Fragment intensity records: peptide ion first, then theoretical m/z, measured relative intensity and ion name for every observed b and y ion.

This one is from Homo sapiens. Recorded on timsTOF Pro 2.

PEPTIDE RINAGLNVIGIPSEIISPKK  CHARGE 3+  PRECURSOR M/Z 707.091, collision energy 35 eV
    270.192 / 35 "b2"
    372.261 / 13 "y3"
    419.748 / 54 "b8++"
    455.272 / 40 "b4"
    459.293 / 44 "y4"
    476.290 / 100 "b9++"
    499.798 / 46 "y9++"
    504.801 / 92 "b10++"
    556.340 / 80 "y10++"
    625.378 / 34 "b6"
    685.461 / 26 "y6"
    739.421 / 65 "b7"
    830.991 / 54 "b16++"
    838.489 / 61 "b8"
    901.535 / 49 "y8"
    951.573 / 36 "b9"
    987.081 / 66 "b19++"
    998.588 / 52 "y9"
    1008.595 / 42 "b10"
    1121.679 / 65 "b11"
    1168.694 / 40 "y11"
    1281.778 / 5 "y12"

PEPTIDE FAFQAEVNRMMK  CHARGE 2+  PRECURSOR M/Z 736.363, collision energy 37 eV
    219.113 / 74 "b2"
    366.181 / 37 "b3"
    409.194 / 65 "y3"
    494.240 / 46 "b4"
    565.277 / 41 "b5"
    565.295 / 68 "y4"
    679.338 / 72 "y5"
    694.320 / 55 "b6"
    778.406 / 84 "y6"
    793.388 / 34 "b7"
    907.431 / 65 "b8"
    907.449 / 95 "y7"
    978.486 / 64 "y8"
    1063.532 / 70 "b9"
    1106.545 / 100 "y9"
    1194.572 / 55 "b10"
    1253.613 / 14 "y10"
    1325.613 / 30 "b11"

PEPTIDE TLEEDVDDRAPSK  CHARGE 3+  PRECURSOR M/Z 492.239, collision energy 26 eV
    331.198 / 71 "y3"
    337.185 / 75 "y6++"
    444.233 / 100 "y8++"
    501.746 / 54 "y9++"
    630.789 / 71 "y11++"
    687.320 / 88 "b6"
    687.331 / 64 "y12++"
    788.390 / 50 "y7"
    887.458 / 61 "y8"
    1002.485 / 79 "y9"
    1241.564 / 7 "b11"